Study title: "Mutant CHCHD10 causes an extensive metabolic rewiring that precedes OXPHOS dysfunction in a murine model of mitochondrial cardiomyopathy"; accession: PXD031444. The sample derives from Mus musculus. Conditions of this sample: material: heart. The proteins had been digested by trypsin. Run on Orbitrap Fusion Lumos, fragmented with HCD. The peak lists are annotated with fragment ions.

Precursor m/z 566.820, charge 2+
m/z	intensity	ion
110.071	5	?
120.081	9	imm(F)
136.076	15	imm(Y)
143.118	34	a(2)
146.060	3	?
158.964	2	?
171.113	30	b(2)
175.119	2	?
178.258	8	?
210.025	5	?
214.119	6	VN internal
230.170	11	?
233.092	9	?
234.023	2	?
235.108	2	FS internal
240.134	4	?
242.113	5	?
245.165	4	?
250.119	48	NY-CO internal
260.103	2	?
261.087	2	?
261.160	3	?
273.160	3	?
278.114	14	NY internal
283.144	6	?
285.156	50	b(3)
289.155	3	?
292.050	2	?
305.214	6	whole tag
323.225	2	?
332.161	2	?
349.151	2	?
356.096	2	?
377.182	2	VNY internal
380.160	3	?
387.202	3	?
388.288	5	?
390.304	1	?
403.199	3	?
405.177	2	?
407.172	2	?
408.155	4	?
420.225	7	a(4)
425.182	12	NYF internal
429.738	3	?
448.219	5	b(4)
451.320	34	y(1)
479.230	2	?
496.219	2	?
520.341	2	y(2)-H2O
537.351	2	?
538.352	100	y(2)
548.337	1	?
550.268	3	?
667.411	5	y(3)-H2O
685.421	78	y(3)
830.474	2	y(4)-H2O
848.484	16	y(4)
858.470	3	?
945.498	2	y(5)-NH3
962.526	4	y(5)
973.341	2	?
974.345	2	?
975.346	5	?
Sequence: AVNYFSK(tmtpro) (very high)
Modifications: a TMTpro tag on K7 | Cleavages seen: 5 of 6 | Order taken from the database: A1-V2